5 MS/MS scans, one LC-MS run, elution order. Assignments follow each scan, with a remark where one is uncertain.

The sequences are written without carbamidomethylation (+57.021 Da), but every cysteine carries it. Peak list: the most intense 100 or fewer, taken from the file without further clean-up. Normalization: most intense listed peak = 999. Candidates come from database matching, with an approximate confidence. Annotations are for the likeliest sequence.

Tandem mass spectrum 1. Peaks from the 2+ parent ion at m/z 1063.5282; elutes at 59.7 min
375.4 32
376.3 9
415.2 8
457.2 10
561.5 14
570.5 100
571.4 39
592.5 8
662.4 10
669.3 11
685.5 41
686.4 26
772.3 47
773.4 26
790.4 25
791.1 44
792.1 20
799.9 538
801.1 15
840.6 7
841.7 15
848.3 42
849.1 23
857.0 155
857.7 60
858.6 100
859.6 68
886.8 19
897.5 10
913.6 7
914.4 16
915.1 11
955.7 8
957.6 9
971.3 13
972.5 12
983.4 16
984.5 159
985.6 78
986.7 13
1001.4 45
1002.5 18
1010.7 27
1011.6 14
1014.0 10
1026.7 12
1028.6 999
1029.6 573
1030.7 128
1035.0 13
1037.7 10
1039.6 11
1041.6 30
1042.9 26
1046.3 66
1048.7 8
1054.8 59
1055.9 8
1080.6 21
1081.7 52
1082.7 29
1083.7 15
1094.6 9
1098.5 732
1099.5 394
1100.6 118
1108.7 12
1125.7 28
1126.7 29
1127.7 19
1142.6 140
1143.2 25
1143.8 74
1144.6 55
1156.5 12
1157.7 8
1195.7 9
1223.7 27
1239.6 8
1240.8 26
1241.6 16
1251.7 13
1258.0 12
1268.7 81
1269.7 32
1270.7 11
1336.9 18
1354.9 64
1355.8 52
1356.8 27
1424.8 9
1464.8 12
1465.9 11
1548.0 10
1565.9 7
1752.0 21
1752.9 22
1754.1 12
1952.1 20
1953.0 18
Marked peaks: 375.4 [y3] | 376.3 [y3 isotope] | 772.3 [b7] | 773.4 [b7 isotope] | 799.9 [y15(2+)] | 857.0 [y16(2+)] | 858.6 [y8] | 859.6 [y8 isotope] | 1010.7 [y10-H2O] | 1028.6 [y10] | 1029.6 [y10 isotope] | 1054.8 [p-H2O(2+)] | 1080.6 [b10-H2O] | 1081.7 [b10-NH3] | 1082.7 [b10-NH3 isotope] | 1098.5 [b10] | 1099.5 [b10 isotope] | 1125.7 [y11-H2O] | 1126.7 [y11-NH3] | 1127.7 [y11-NH3 isotope] | 1143.8 [y11] | 1268.7 [b12] | 1269.7 [b12 isotope] | 1354.9 [y13] | 1355.8 [y13 isotope] | 1752.0 [b17] | 1752.9 [b17 isotope]
Candidate sequences:
  GQLDDSRPNN(+0.98)GIPVTGESIR (0.98)
Modifications: deamidation on N10 | Monoisotopic mass: 2125.0400 Da | Precursor mass error: +0.9 ppm | Bond coverage: 7 of 19 | Protein's organism: Thermaerobacillus caldiproteolyticus | Neutral mass: 2125.042 Da | Residues whose order the peaks leave open: G1-D4, S6-R7, P8-N9, G11-I12, P13-E17, S18-R20

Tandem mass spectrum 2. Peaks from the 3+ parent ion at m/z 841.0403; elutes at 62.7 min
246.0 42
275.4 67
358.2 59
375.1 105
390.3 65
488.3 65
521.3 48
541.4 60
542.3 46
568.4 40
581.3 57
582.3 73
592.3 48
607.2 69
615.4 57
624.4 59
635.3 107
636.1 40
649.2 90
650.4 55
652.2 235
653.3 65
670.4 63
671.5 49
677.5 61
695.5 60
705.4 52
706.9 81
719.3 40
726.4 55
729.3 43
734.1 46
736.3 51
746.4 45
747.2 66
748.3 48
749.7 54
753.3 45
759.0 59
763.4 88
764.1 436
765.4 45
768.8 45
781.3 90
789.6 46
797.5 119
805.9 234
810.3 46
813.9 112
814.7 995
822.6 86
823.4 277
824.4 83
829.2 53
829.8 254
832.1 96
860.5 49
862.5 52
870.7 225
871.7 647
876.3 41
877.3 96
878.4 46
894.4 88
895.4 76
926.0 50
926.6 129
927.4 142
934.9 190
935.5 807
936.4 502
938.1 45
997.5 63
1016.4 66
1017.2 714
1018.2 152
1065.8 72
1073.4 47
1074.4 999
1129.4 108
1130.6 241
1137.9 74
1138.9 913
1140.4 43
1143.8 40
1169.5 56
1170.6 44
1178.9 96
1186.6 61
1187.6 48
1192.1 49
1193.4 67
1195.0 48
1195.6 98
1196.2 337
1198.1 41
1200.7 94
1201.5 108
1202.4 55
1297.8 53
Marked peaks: 246.0 [b2] | 275.4 [y2] | 375.1 [b3] | 390.3 [y3] | 592.3 [y5] | 635.3 [b5-NH3] | 636.1 [b5-NH3 isotope] | 649.2 [y12(2+)] | 652.2 [b5] | 653.3 [b5 isotope] | 705.4 [y6] | 706.9 [y13(2+)] | 764.1 [y14(2+)] | 781.3 [b6] | 797.5 [y21(3+)] | 814.7 [y15(2+)] | 876.3 [b7-H2O] | 877.3 [b7-NH3] | 878.4 [b7-NH3 isotope] | 894.4 [b7] | 926.6 [y17-H2O(2+)] | 935.5 [y17(2+)] | 997.5 [y8] | 1017.2 [y18(2+)] | 1074.4 [y19(2+)] | 1138.9 [y20(2+)] | 1169.5 [y10] | 1170.6 [y10 isotope] | 1195.6 [y21(2+)] | 1297.8 [y12]
Candidate sequences:
  MNENYEITNDGAATYELSN(+0.98)DKK (0.95)
Modifications: deamidation on N19 | Monoisotopic mass: 2520.0962 Da | Precursor mass error: +1.1 ppm | Bond coverage: 16 of 21 | Protein's organism: Thermaerobacillus caldiproteolyticus | Neutral mass: 2520.099 Da | Residues whose order the peaks leave open: G11-A12, A13-T14, Y15-E16, S18-N19

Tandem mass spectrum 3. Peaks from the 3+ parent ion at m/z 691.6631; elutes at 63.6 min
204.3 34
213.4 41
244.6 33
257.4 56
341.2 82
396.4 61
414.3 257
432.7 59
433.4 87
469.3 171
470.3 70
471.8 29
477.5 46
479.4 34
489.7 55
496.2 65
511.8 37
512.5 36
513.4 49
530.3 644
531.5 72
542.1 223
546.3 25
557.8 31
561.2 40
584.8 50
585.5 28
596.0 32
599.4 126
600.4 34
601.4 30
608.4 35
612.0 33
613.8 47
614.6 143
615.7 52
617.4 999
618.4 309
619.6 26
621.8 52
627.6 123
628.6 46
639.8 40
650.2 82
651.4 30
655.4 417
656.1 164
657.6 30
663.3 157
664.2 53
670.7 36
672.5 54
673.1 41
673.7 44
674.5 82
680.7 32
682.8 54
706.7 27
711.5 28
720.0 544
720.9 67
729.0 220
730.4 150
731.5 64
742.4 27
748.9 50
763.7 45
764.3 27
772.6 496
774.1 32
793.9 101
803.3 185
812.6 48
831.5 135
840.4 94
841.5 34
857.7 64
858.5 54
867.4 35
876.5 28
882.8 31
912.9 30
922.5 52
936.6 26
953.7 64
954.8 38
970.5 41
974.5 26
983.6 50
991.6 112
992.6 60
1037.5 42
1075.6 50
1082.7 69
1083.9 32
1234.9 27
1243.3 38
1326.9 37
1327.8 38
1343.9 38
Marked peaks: 341.2 [b3] | 433.4 [y4] | 469.3 [b4] | 470.3 [b4 isotope] | 530.3 [y5] | 531.5 [y5 isotope] | 542.1 [b9(2+)] | 599.4 [y6-H2O] | 617.4 [y6] | 618.4 [y6 isotope] | 621.8 [b10(2+)] | 663.3 [b11-H2O(2+) or b6-NH3] | 720.0 [b12-H2O(2+)] | 729.0 [b12(2+)] | 730.4 [y7] | 731.5 [y7 isotope] | 772.6 [b13(2+)] | 793.9 [y14-H2O(2+)] | 803.3 [y14(2+)] | 831.5 [y8] | 840.4 [b7] | 841.5 [b7 isotope] | 936.6 [b8-NH3] | 991.6 [y9] | 992.6 [y9 isotope] | 1082.7 [b9]
Candidate sequences:
  VIQQPNCLECTISPN(+0.98)GNK (0.80)
  VIQQPNCLECTISPNGN(+0.98)K (0.15)
Protein's organism: Thermaerobacillus caldiproteolyticus | Neutral mass: 2071.967 Da

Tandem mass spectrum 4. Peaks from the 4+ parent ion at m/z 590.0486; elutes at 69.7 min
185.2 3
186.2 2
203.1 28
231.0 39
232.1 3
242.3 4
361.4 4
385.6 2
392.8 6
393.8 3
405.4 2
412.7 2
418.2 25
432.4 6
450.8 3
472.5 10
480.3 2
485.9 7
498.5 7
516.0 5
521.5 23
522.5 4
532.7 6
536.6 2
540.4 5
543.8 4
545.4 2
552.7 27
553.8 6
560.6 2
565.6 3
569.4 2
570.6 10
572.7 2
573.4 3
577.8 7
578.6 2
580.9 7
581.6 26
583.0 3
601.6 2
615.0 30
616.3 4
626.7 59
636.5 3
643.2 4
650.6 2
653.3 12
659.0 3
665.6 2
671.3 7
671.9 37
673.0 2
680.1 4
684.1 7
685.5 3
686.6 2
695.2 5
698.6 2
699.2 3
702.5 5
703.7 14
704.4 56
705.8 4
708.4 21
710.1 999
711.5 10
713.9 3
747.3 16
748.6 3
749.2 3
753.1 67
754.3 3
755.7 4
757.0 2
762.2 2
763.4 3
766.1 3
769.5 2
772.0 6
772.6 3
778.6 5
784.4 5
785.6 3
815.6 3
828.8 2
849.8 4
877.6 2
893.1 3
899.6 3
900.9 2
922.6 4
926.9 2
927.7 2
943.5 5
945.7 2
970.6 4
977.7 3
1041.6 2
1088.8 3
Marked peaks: 203.1 [a2] | 231.0 [b2] | 418.2 [y12(3+)] | 615.0 [y17(3+)] | 626.7 [y12(2+)] | 671.9 [y19(3+)] | 708.4 [y13(2+)] | 710.1 [y20(3+)] | 753.1 [y21(3+)]
Candidate sequences:
  TENGLGEIKYPLAADTN(+0.98)HAVSR (0.20)
  TEN(+0.98)GLGEIKYPLAADTNHAVSR (0.20)
Neutral mass: 2356.165 Da

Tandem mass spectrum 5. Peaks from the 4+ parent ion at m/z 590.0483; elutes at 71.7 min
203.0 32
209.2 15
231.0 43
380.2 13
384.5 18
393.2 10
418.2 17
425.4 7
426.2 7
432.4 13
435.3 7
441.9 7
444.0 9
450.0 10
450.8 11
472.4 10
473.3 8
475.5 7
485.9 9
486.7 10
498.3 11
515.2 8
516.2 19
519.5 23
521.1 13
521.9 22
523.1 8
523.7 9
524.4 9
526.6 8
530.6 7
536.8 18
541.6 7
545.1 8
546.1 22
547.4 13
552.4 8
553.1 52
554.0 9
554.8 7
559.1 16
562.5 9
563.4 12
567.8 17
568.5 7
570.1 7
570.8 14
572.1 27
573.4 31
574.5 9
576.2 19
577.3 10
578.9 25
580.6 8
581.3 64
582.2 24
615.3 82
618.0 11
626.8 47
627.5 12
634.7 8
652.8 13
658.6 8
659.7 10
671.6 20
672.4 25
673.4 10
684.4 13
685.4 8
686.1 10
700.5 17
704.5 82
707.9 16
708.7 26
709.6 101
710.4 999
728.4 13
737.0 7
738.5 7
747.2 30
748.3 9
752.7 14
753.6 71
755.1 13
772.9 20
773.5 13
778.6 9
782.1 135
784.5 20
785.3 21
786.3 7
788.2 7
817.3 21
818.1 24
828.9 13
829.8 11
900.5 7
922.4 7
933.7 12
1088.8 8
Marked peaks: 203.0 [a2] | 231.0 [b2] | 521.9 [y10(2+)] | 572.1 [b6] | 615.3 [y17(3+)] | 626.8 [y12(2+)] | 709.6 [y20(3+)] | 785.3 [y7] | 786.3 [y7 isotope]
Candidate sequences:
  TENGLGEIKYPLAADTN(+0.98)HAVSR (0.70)
  TEN(+0.98)GLGEIKYPLAADTNHAVSR (0.25)
Protein's organism: Thermaerobacillus caldiproteolyticus | Neutral mass: 2356.164 Da

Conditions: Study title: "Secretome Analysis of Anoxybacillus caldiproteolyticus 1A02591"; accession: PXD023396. Derived from Thermaerobacillus caldiproteolyticus. Conditions of this sample: strain: 1A02591; material: culture supernatant (secretome); medium: casein medium (0.3% casein, 0.2% yeast extract, artificial seawater, pH 7.5); time: 12 h growth at 55°C; extract: TCA/acetone precipitated proteins, trypsin digest; genome: JAEILW000000000. The peptides come from proteins digested with trypsin. Recorded with CID fragmentation (instrument: LTQ Orbitrap Elite). Fragment m/z values are accurate only to about 0.5.